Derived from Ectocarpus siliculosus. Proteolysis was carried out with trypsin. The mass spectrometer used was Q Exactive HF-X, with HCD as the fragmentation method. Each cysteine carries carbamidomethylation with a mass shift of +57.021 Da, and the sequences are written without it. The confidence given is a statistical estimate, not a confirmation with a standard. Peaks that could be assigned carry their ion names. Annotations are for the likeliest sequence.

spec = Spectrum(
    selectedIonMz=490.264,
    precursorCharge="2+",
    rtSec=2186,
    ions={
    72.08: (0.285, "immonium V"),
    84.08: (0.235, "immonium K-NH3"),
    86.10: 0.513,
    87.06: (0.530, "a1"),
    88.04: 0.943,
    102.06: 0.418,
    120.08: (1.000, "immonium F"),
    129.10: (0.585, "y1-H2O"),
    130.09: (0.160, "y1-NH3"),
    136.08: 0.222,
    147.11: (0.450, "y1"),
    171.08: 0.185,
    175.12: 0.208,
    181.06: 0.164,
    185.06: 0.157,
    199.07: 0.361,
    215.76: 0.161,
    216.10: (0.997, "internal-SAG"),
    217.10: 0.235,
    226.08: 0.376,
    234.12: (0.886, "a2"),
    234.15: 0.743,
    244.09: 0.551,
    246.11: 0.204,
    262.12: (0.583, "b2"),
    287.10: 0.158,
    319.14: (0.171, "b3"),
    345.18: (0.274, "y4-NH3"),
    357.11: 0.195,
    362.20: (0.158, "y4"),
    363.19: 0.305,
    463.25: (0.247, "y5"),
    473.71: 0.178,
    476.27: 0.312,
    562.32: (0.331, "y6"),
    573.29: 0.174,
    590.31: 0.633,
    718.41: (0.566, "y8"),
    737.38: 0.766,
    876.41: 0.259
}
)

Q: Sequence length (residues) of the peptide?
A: 10 residues in total.

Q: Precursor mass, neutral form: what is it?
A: It comes to 978.513 Da, via (m/z − 1.00728) × 2.

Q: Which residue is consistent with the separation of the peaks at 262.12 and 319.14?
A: The residue mass of glycine (G) is 57.02, which matches the gap of 57.02.

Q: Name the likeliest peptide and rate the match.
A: NFGVVTSAGK
Chance of being right: 0.99
Looks chimeric with: NEFNLESK/2 at m/z 490.74, with y2 234.15, b2 244.09, y3 363.19, y4 476.27, y5 590.31, y6 737.38